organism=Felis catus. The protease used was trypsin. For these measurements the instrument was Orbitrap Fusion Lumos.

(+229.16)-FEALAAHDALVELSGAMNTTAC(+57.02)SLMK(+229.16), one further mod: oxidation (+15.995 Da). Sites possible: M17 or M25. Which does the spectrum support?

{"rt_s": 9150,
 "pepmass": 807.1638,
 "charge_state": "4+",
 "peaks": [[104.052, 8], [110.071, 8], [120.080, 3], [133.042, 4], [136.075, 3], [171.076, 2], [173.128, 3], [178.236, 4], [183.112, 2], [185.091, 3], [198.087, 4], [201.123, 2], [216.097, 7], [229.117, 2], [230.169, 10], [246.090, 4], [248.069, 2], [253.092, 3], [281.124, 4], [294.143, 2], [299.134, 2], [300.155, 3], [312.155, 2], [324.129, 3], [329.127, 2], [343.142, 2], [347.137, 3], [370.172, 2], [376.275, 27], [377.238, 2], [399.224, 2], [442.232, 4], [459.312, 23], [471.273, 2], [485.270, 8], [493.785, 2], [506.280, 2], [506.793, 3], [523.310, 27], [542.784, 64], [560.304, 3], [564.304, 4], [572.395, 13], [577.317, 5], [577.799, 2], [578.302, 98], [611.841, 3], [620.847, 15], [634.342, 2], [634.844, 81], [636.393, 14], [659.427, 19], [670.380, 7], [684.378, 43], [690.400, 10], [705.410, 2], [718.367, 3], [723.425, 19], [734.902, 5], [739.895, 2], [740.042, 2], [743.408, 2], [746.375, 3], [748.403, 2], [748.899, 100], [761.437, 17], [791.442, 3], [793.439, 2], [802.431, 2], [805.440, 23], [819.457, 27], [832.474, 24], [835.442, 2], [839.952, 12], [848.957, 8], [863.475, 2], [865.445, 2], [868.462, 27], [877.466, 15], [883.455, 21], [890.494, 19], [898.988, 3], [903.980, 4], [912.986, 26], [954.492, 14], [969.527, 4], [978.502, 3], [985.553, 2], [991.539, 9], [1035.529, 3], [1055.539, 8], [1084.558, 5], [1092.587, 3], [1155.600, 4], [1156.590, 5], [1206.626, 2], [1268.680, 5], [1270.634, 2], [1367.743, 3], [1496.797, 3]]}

M25, not M17, is consistent with y2 at 523.310, y4 at 723.425 and y5 at 883.455. The modification lies on M25, hence (+229.16)-FEALAAHDALVELSGAMNTTAC(+57.02)SLM(+15.99)K(+229.16).

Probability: 99%
What each peak is: 104.05 = immonium M, 110.07 = immonium H, 120.08 = immonium F, 133.04 = immonium C(cam), 173.13 = int LS-CO, 183.11 = int LS-H2O, 198.09 = int NT-H2O, 201.12 = int LS, 216.10 = int NT, 229.12 = int VE, 230.17 = whole tag, 246.09 = int MN, 248.07 = int C(+57.02)S, 253.09 = int HD, 300.16 = int DAL, 324.13 = int AHD, 329.13 = int MNT-H2O, 347.14 = int MNT, 376.28 = y1, 377.24 = b1, 399.22 = int DALV, 442.23 = y5++, 459.31 = y2-CH4SO, 485.27 = b7++, 506.28 = b2, 523.31 = y2, 542.78 = b8++, 572.40 = y3-CH4SO, 577.32 = b3, 578.30 = b9++, 634.84 = b10++, 636.39 = y3, 659.43 = y4-CH4SO, 684.38 = b11++, 690.40 = b4, 705.41 = y4-H2O, 723.43 = y4, 739.90 = b12-H2O++, 748.90 = b12++, 761.44 = b5, 805.44 = b13++, 819.46 = y5-CH4SO, 832.47 = b6, 839.95 = b14-H2O++, 848.96 = b14++, 868.46 = b15-H2O++, 877.47 = b15++, 883.46 = y5, 890.49 = y6-CH4SO, 903.98 = b16-H2O++, 912.99 = b16++, 954.49 = y6, 969.53 = b7, 978.50 = b17++, 991.54 = y7-CH4SO, 1035.53 = b18++, 1055.54 = y7, 1084.56 = b8, 1092.59 = y8-CH4SO, 1155.60 = b9, 1156.59 = y8, 1206.63 = y9-CH4SO, 1268.68 = b10, 1270.63 = y9, 1367.74 = b11, 1496.80 = b12